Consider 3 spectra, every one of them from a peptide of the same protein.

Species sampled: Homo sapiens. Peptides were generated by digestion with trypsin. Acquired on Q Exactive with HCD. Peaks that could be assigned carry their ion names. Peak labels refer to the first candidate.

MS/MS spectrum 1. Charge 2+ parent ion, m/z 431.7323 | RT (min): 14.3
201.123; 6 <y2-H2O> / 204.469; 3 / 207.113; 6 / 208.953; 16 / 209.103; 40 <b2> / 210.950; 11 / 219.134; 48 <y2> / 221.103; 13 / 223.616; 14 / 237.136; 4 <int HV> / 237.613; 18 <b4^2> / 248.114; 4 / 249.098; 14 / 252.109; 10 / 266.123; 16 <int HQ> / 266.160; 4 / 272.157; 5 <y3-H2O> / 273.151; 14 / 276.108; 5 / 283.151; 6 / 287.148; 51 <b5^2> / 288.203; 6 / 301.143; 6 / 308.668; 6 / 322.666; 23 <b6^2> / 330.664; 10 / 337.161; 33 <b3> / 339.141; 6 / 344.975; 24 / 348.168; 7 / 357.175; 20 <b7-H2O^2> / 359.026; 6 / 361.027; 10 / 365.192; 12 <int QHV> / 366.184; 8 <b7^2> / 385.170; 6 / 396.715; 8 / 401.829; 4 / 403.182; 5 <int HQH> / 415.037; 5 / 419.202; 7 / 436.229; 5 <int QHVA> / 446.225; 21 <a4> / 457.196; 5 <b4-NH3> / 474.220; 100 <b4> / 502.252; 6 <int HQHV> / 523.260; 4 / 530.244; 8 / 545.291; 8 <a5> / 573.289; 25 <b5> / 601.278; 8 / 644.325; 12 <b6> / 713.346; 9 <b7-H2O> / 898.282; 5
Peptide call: AHQHVASL - very strong

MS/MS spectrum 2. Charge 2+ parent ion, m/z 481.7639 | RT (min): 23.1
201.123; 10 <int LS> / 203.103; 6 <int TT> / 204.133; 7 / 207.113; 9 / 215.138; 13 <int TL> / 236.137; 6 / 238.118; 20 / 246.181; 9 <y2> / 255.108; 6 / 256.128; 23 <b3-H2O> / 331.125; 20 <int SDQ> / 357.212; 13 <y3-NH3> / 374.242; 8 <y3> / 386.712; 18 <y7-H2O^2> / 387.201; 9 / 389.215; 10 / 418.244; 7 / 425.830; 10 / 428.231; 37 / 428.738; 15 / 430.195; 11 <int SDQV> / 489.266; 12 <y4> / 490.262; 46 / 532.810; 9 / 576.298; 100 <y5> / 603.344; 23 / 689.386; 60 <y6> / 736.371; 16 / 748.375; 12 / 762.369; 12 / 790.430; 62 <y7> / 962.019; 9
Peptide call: ATTLSDQVK - very strong

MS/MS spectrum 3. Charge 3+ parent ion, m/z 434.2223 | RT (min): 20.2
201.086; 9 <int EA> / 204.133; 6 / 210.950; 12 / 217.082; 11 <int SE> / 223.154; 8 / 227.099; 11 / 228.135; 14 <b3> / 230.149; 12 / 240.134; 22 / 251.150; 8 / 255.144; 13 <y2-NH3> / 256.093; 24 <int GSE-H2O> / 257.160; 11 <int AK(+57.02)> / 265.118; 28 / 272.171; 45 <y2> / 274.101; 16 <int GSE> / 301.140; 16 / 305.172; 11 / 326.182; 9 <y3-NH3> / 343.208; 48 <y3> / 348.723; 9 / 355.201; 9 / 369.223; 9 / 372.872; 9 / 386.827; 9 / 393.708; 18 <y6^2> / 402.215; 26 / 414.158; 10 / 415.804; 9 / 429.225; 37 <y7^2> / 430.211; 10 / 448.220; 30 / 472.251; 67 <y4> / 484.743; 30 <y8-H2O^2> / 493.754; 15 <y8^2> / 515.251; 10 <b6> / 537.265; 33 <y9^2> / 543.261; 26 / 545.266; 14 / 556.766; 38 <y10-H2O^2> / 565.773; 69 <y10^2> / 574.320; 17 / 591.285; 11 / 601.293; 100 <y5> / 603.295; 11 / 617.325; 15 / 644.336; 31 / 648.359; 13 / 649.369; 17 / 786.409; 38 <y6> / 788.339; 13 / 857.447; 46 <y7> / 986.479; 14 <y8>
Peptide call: GLGSEAK(+57.02)EEAPR - strong

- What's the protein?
  Cannabinoid receptor 2 (CNR2, P34972).

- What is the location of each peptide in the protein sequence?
  AHQHVASL (216-223), ATTLSDQVK (270-278), GLGSEAKEEAPR (323-334).

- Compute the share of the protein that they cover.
  In residues: 29 of 360, or 8%.